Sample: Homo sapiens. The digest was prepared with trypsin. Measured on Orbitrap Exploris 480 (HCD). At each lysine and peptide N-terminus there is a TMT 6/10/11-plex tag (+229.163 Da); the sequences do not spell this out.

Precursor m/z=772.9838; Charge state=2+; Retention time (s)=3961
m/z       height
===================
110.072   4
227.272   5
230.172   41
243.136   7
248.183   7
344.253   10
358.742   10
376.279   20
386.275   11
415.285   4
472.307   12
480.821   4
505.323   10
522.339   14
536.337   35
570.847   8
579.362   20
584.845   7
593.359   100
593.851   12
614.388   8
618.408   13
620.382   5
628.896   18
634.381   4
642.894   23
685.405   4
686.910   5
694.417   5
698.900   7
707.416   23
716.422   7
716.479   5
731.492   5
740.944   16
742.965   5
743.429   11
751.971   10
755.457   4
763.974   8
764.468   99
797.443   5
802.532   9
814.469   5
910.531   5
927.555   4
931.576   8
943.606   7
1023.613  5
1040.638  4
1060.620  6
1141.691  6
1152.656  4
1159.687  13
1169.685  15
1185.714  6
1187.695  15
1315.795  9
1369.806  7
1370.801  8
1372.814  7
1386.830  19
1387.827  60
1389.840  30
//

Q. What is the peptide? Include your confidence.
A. RVEEAILEK, almost certain, 99%

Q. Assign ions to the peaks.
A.
230.17,whole tag
376.28,y1+
386.28,b1+
505.32,y2+
614.39,b3+
618.41,y3+
731.49,y4+
743.43,b4+
763.97,parent-H2O++
764.47,parent-NH3++
797.44,b5-NH3+
802.53,y5+
814.47,b5+
910.53,b6-NH3+
927.56,b6+
931.58,y6+
1023.61,b7-NH3+
1040.64,b7+
1060.62,y7+
1141.69,a8+
1152.66,b8-NH3+
1159.69,y8+
1169.69,b8+

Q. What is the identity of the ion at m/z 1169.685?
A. Ion b8+ is the peak at m/z 1169.685: the first 8 residues (RVEEAILE), charge 1+.

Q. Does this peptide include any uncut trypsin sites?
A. Missed after R1; count 1.

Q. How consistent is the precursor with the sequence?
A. Calc. m/z 772.9742, error +12.4 ppm.

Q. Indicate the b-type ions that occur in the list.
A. b1, b3, b4, b5, b6, b7 and b8.